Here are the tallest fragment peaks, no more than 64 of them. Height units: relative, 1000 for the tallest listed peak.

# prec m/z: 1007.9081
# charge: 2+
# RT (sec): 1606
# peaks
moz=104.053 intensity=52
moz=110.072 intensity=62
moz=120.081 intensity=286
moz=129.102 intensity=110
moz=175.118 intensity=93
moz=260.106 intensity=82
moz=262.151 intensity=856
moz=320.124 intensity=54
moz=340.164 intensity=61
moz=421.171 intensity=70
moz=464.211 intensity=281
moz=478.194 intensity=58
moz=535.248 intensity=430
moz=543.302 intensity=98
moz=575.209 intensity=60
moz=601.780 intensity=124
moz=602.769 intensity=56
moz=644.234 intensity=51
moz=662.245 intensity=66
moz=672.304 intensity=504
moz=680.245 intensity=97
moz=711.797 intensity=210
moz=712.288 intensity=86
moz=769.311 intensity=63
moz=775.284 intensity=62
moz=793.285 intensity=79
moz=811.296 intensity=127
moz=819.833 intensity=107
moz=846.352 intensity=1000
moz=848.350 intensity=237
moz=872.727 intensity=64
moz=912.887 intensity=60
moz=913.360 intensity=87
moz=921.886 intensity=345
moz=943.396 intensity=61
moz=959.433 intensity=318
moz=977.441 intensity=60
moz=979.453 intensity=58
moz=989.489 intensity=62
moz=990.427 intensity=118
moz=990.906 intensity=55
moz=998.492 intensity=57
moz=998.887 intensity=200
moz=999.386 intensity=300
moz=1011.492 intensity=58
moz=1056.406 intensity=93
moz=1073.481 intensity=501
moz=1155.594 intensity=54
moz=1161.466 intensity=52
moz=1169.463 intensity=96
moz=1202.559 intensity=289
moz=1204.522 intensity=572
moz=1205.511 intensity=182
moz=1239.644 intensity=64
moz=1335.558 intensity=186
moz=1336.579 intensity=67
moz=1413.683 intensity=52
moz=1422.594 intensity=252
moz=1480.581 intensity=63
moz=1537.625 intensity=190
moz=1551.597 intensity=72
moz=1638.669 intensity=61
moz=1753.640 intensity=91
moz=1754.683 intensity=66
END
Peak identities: 175.12 is y1 +R; 262.15 is y2 +S; 464.21 is y4 +SD; 535.25 is y5 +A; 672.30 is y6 +H; 846.35 is y7 +C[Propionamide]; 959.43 is y8 +I; 1073.48 is y9 +N; 1204.52 is y10 +M; 602.77 is y10^2+; 1335.56 is y11 +M; 1422.59 is y12 +S; 711.80 is y12^2+; 1537.63 is y13 +D; 769.31 is y13^2+; 1638.67 is y14 +T; 848.35 is y15^2+ +G; 921.89 is y16^2+ +F; 320.12 is b3 +GDF; 478.19 is b5 +GT; 680.25 is b7 +DS; 811.30 is b8 +M; 1169.46 is b11 +MNI; 1480.58 is b13 +C[Propionamide]H; 1551.60 is b14 +A; 819.83 is b15^2+ +S; 1753.64 is b16 +D; 912.89 is y16-18^2+; 913.36 is y16-17^2+; 575.21 is b6-18; 662.25 is b7-18; 793.29 is b8-18; 998.89 is parent-18^2+; 999.39 is parent-17^2+; 421.17 is internal DFGT; 104.05 is immonium M; 110.07 is immonium H; 120.08 is immonium F
Ranked matches:
#1 GDFGTDSMMNIC[Propionamide]HASDSR: 90%
Chemical formula: C79H123N25O31S3
Monoisotopic mass: 2013.7979 Da
Precursor mass error: +1.9 ppm
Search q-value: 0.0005
Residues the ladder does not order: G1-D2

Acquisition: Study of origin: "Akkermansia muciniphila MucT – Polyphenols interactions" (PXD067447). The material is from Akkermansia muciniphila ATCC BAA-835. Conditions of this sample: strain: MucT (ATCC BAA-835); material: cells; medium: basal medium; treatment: vehicle control; time: 21 h. The proteins underwent trypsin digestion. Instrument: Orbitrap Exploris 480; fragmentation: HCD.